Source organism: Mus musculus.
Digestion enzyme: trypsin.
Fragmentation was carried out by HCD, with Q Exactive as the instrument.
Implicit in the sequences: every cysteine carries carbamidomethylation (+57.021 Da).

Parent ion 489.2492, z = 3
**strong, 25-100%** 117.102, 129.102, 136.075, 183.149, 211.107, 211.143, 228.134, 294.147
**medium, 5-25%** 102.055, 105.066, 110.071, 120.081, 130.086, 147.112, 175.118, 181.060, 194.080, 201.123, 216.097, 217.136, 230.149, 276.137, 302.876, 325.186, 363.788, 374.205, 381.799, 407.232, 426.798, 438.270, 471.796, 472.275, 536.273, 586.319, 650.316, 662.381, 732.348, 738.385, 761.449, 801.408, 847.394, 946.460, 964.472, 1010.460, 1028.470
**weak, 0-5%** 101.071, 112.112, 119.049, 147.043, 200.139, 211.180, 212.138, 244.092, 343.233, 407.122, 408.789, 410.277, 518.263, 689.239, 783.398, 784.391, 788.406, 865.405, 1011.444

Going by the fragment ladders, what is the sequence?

The precursor ion (m/z 489.2492, charge 3+) has a neutral mass of 1464.726 Da.

Take water plus a proton (19.018) as the start and read the y series from the C-terminus:
y1 147.112: +128.094 = K
y2 294.147: +147.035 = M(+15.99)
y3 407.232: +113.085 = L/I
y4 536.273: +129.041 = E
y5 650.316: +114.043 = N
y 865.405: +215.089 = a gap consistent with N + T, or Q + S
y 1028.470: +163.065 = Y
MH+ - last y ion: 437.26 = a gap, not read here

b series, read from the N-terminus, starting from a proton (1.007):
b2 228.134: +227.127 = a gap consistent with A + R, or L/I + N, or Q + V
b3 325.186: +97.052 = P
b4 438.270: +113.084 = L/I

Reading, N- to C-terminus: [227.127 Da]PLY[215.089 Da]NELM[+15.9949]K (unresolved stretches are given as masses). Any L could be I.

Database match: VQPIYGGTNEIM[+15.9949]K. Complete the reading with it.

227.127 = VQ (calculated 227.127)
215.089 = GGT (calculated 215.091)
Calculated mass 1464.728 Da; observed 1464.726 Da.

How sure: confident, 99%
Explained peaks: {"101.071": "imm Q", "102.055": "imm E", "129.102": "y1-H2O", "130.086": "y1-NH3", "136.075": "imm Y", "147.112": "y1", "200.139": "a2", "211.107": "b2-NH3", "216.097": "int. GGT", "228.134": "b2", "230.149": "y2-CH4SO", "276.137": "y2-H2O", "294.147": "y2", "325.186": "b3", "343.233": "y3-CH4SO", "374.205": "int. PIY", "407.232": "y3", "410.277": "a4", "438.270": "b4", "472.275": "y4-CH4SO", "518.263": "y4-H2O", "536.273": "y4", "586.319": "y5-CH4SO", "650.316": "y5", "801.408": "y8-CH4SO", "847.394": "y8-H2O", "865.405": "y8", "964.472": "y9-CH4SO", "1010.460": "y9-H2O", "1011.444": "y9-NH3", "1028.470": "y9"}